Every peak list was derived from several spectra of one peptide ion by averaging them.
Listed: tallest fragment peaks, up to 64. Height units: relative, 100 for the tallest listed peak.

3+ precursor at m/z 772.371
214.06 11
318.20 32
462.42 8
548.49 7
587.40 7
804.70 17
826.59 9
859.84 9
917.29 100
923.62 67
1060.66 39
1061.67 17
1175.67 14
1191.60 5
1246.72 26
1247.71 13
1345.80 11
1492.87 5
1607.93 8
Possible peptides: {"SFTM(+15.99)PQDFVADHPFMFLIR": 0.99}
Peaks accounted for:
214.06 11 unknown
318.20 32 b3-H2O
462.42 8 y7^2
548.49 7 y4
587.40 7 unknown
804.70 17 y13^2
826.59 9 y6
859.84 9 y14-H2O^2 or y14-NH3^2
917.29 100 y15^2
923.62 67 y7
1060.66 39 y8
1061.67 17 y8 M+1
1175.67 14 y9
1191.60 5 unknown
1246.72 26 y10
1247.71 13 y10 M+1
1345.80 11 y11
1492.87 5 y12
1607.93 8 y13

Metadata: Derived from Zea mays. Fragmented using HCD. Fragments were measured at unit resolution, so match them within 0.5 m/z.